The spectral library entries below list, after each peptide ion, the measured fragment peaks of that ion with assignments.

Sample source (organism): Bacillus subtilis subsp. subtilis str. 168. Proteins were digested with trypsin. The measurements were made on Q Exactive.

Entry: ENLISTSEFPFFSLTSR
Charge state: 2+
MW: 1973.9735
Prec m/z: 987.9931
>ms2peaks
mass=120.08, height=4.33 (Imm-F)
mass=128.11, height=2.42
mass=129.10, height=2.48
mass=147.11, height=2.83
mass=172.44, height=2.31
mass=173.13, height=18.20 (IS-CO internal)
mass=175.12, height=4.27 (y1)
mass=187.14, height=6.85 (LT-CO internal)
mass=199.18, height=7.07
mass=200.14, height=2.83 (NL-CO internal)
mass=201.12, height=12.52 (IS internal)
mass=215.14, height=2.84 (LT internal)
mass=217.14, height=2.68
mass=226.08, height=19.81 (b2-H2O)
mass=228.14, height=3.17 (NL internal)
mass=244.07, height=1.88
mass=244.09, height=75.10 (b2)
mass=245.13, height=3.53
mass=262.15, height=3.60 (y2)
mass=288.20, height=8.71
mass=311.17, height=17.55
mass=329.18, height=4.21 (a3)
mass=339.17, height=31.45 (b3-H2O)
mass=357.18, height=89.16 (b3)
mass=363.20, height=7.69 (y3)
mass=387.15, height=3.11
mass=424.26, height=6.40
mass=426.13, height=2.36
mass=442.26, height=4.86 (a4)
mass=444.21, height=2.53
mass=452.25, height=7.35 (b4-H2O)
mass=470.26, height=9.67 (b4)
mass=556.24, height=2.90
mass=557.29, height=3.92 (b5)
mass=563.31, height=11.55 (y5)
mass=937.49, height=2.64
mass=954.51, height=72.80 (y8)
mass=1101.57, height=39.89 (y9)
mass=1167.14, height=2.80
mass=1197.29, height=2.91
mass=1230.62, height=19.15 (y10)
mass=1317.64, height=32.81 (y11)
mass=1328.65, height=2.59
mass=1361.65, height=2.53
mass=1418.70, height=16.53 (y12)
mass=1419.68, height=8.33
mass=1469.70, height=2.87
mass=1505.73, height=100.00 (y13)
mass=1618.81, height=14.64 (y14)
ID confidence: 99%